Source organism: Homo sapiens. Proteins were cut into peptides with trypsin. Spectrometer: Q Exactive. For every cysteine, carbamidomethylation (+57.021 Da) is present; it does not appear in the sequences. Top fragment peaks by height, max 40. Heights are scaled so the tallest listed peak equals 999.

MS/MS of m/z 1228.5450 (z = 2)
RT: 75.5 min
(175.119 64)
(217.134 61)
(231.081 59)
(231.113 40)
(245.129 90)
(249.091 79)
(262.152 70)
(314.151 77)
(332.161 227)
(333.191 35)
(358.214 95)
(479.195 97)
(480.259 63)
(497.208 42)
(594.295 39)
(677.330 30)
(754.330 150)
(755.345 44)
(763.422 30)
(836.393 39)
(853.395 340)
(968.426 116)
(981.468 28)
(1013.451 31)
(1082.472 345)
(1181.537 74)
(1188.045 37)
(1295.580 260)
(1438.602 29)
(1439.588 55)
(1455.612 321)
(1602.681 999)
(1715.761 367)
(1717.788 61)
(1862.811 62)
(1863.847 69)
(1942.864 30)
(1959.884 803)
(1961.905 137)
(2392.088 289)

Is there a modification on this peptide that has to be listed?
Yes. To be listed: oxidation on M4.

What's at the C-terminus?
The residue is arginine (R).

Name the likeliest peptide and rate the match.
FTTM(ox)PFLFCNVNDVCNFASR
Reliability: secure, 99%
Also possible: none found

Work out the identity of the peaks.
y1 at 175.119 | internal PF-CO at 217.134 | internal TM(ox)-H2O at 231.081 | b2-H2O at 231.113 | internal PF at 245.129 | internal TM(ox) at 249.091 | y2 at 262.152 | b3-H2O at 332.161 | y3 at 333.191 | internal PFL at 358.214 | b4-H2O at 479.195 | y4 at 480.259 | b4 at 497.208 | y5 at 594.295 | b6-CH4SO at 677.330 | y6 at 754.330 | y7 at 853.395 | y8 at 968.426 | y9 at 1082.472 | y10 at 1181.537 | y11 at 1295.580 | y12 at 1455.612 | y13 at 1602.681 | y14 at 1715.761 | y16-NH3 at 1942.864 | y16 at 1959.884

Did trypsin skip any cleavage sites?
There are none.